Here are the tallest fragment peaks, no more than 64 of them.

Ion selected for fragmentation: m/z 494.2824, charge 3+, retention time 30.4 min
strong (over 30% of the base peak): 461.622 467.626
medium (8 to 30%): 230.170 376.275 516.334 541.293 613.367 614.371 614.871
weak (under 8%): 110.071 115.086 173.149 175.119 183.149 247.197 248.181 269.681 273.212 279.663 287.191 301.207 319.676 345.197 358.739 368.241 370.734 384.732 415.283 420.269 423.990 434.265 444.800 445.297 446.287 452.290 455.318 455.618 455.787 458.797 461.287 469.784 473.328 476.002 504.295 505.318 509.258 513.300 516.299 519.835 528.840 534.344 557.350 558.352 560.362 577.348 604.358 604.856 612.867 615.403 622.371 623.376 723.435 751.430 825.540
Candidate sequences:
- [TMT6plex]-DGRPLVAS[Phospho]K[TMT6plex] - very high
Modifications: a TMT 6/10/11-plex tag on the N-terminus, phosphorylation on S8 and a TMT 6/10/11-plex tag on K9
Precursor error: +2.5 ppm
Bonds covered: 6 of 8
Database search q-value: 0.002
Protein match: Titin (Ttn, A2ASS6)
Identified fragments: 230.17 is whole tag | 279.66 is b3^2 | 319.68 is b4-17^2 | 345.20 is b1 | 376.28 is y1 | 384.73 is b5^2 | 434.27 is b6^2 | 445.30 is y2-98 | 461.62 is parent-98^3 | 469.78 is b7^2 | 504.30 is b8-98^2 | 516.33 is y3-98 | 519.84 is y8-98^2 | 541.29 is b3-17 | 615.40 is y4-98 | 751.43 is b5-17 | 825.54 is y6-98

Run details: The sample was obtained from Mus musculus. Experimental condition: strain: C57BL/6J; material: quadriceps muscle; extract: TiO2 phosphopeptide enrichment (acetyl-lysine flow-through); sex: male; mixed groups: young, aged, aged + Corylin, pooled reference. Digestion of the proteins employed trypsin. Instrument | Orbitrap Fusion Lumos.